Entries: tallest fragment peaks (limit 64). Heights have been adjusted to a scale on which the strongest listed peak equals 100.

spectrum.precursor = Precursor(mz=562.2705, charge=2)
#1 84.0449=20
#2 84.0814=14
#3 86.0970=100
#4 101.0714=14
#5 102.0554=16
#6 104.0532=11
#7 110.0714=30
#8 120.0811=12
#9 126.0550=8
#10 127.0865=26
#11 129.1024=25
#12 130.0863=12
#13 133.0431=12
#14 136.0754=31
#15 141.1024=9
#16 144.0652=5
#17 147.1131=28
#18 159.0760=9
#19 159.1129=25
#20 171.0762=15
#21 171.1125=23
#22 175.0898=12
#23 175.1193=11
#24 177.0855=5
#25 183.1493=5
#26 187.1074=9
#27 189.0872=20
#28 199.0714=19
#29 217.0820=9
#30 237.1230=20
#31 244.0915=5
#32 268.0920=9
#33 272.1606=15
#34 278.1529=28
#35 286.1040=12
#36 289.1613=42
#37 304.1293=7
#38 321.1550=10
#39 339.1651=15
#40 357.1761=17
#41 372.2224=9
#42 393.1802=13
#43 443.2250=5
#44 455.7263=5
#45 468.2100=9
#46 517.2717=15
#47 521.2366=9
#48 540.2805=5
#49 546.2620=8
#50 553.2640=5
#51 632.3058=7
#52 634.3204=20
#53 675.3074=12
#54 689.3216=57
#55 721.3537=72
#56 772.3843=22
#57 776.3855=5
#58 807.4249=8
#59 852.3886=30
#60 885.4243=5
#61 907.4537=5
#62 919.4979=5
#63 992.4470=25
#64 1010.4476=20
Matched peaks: Imm-L/I at 86.0970 | Imm-Y at 136.0754 | b2 at 171.1125 | y1 at 175.1193 | b3 at 272.1606 | y2 at 289.1613 | y8-H2O²⁺ at 468.2100 | y4 at 517.2717 | precursor-H2O²⁺ at 553.2640 | y5 at 632.3058 | y6 at 689.3216 | y7 at 852.3886 | y9-H2O at 992.4470 | y9 at 1010.4476
First choice: IGTYGDLDNR (confidence 98%)
Modified residues: none
Molecular formula: C47H74N14O18
Precursor error: -3.6 ppm
Explained intensity: 36%
Backbone bonds with an ion: 8 of 9
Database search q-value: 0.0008
Protein's organism: Nematostella vectensis
Measured neutral mass: 1122.526 Da
Probable second peptide in the scan: ESSVSLQDMK, charge 2, m/z 562.27; its peaks: y1 at 147.1131 | b2 at 217.0820 | y2 at 278.1529 | y3 at 393.1802 | y4 at 521.2366 | y5 at 634.3204 | y6 at 721.3537 | y8 at 907.4537

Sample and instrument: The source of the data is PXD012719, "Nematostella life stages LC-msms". The sample originates from Nematostella vectensis. The digestion used trypsin. Which instrument? Q Exactive. Fragment m/z values are singly charged equivalents where a charge could be assigned, and as recorded otherwise.